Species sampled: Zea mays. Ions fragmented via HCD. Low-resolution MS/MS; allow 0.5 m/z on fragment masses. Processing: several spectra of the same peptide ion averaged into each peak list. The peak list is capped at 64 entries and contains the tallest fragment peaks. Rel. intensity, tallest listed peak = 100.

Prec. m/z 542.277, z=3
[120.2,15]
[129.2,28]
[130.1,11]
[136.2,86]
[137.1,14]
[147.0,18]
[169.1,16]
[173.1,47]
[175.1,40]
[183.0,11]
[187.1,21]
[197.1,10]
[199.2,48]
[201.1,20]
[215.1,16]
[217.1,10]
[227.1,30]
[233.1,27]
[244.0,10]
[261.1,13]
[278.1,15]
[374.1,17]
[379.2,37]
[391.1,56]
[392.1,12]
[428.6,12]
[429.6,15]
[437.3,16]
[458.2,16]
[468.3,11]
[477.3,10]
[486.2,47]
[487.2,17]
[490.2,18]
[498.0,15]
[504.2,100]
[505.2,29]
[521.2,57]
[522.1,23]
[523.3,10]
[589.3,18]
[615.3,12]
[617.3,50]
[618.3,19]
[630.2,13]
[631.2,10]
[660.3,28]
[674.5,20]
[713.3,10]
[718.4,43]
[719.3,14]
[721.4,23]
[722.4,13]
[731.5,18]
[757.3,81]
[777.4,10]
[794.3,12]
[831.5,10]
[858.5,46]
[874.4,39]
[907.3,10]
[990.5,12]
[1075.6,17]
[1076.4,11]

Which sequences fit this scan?
YNSGKDELTIISER
Confidence in the match: very high

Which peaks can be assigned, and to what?
  136.2 imm. Y
  175.1 y1+
  278.1 b2+
  374.1 y3-NH3+
  391.1 y3+
  392.1 y3+ isotope
  486.2 y4-H2O+
  504.2 y4+
  505.2 y4+ isotope
  617.3 y5+
  618.3 y5+ isotope
  674.5 y12++
  718.4 y6+
  719.3 y6+ isotope
  731.5 y13++
  794.3 b7+
  831.5 y7+
  907.3 b8+
  1075.6 y9+
  1076.4 y9+ isotope

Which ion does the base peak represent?
m/z 504.2: y4+, the last 4 residues (ISER), charge 1+.

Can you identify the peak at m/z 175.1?
What appears at m/z 175.1 is y1+, namely the last residue (R), charge 1+.

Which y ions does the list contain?
y1, y3, y4, y5, y6, y7, y9, y12 and y13.

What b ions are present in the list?
b2, b7 and b8.